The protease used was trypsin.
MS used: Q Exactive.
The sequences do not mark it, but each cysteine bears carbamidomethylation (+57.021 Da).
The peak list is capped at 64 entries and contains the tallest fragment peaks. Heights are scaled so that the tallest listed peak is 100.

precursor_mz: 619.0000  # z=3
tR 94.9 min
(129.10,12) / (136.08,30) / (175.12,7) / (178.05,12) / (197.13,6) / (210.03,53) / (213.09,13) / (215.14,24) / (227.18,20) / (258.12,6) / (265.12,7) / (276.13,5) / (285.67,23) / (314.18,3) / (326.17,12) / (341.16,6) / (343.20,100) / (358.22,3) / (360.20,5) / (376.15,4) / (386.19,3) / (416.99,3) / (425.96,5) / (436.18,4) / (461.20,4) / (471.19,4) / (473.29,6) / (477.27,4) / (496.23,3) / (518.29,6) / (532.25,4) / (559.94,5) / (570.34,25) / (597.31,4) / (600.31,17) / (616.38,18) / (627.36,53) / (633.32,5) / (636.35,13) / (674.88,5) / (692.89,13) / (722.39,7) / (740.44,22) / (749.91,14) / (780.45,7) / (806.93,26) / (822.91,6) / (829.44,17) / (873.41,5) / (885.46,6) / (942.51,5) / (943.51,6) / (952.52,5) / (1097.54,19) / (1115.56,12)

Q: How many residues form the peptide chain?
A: The peptide has 16 residues.

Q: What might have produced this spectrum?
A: ELNNLRYPDIGPINAR, very strong

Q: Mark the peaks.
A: 136.08 imm Y, 175.12 y1, 213.09 int PD, 215.14 a2, 285.67 y5^2+, 314.18 y6^2+, 326.17 int PDI, 360.20 y3, 473.29 y4, 532.25 int RYPD, 570.34 y5, 627.36 y6, 636.35 y11^2+, 692.89 y12^2+, 722.39 b6-H2O, 740.44 y7, 749.91 y13^2+, 806.93 y14^2+, 885.46 b7-H2O, 952.52 y9, 1097.54 b9-H2O, 1115.56 b9